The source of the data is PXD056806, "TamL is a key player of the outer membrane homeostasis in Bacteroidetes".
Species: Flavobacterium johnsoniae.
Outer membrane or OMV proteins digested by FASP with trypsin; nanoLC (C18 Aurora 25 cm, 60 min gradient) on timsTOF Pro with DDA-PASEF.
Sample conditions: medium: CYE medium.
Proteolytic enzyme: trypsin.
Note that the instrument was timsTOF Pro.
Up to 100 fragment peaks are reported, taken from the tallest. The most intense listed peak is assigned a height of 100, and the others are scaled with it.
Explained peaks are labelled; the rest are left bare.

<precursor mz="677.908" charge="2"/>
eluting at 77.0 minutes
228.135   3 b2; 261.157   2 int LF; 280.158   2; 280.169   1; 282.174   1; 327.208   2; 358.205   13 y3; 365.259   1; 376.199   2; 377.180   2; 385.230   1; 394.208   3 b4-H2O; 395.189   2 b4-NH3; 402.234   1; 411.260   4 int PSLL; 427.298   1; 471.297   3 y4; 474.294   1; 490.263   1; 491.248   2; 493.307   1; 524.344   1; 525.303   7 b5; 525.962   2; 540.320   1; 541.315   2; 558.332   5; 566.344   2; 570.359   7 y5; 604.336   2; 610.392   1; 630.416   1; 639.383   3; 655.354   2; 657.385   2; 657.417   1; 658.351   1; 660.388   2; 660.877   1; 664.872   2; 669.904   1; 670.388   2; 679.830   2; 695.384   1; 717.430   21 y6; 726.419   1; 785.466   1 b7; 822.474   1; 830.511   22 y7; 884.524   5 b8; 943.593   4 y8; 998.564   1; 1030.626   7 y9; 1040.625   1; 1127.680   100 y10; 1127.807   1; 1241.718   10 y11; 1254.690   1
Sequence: INPSLLFVINPK 99%
Modifications: none | Molecular formula: C65H107N15O16 | Bond coverage: 9 of 11 | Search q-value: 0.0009 | From protein: Iron complex outermembrane recepter protein (SAMN05444388_10520, A0A1M5NI94) | Location: 228-239 | Taxon: Flavobacterium johnsoniae | Measured neutral mass: 1353.801 Da | Specificity: one end was not made by the enzyme | Order not fixed by the main ion series: N10-K12